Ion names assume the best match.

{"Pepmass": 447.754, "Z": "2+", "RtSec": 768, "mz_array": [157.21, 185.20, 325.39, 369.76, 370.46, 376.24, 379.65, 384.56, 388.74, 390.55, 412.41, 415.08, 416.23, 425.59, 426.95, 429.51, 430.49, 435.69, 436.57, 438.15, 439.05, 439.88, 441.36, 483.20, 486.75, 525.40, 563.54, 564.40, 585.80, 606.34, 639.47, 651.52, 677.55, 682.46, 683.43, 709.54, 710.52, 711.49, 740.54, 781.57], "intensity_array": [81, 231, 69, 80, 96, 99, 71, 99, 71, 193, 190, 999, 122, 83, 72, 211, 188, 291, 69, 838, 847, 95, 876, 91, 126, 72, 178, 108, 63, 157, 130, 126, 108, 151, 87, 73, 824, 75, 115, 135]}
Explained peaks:
  325.39 y3 +GDK(+6)
  412.41 y4 +S
  525.40 y5 +I
  639.47 y6 +N
  710.52 y7 +A
  781.57 y8 +A
  185.20 b2 +LA
  370.46 b4 +AN
  157.21 a2
  439.05 p-H2O++
  711.49 y7 isotope
Leading candidate: LAANISGDK(+6)
P(correct): 99%
Cleavages seen: 6 of 8
Observed mass: 893.493 Da

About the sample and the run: Source organism: Homo sapiens. Conditions of this sample: strain: HCT116; material: cells; treatment: anti-FLAG immunoprecipitation (iChIP of p16INK4A locus). The proteins were cleaved with trypsin. The spectra come from LTQ Orbitrap Velos, and fragmentation was by CID. Fragment m/z values are accurate only to about 0.5.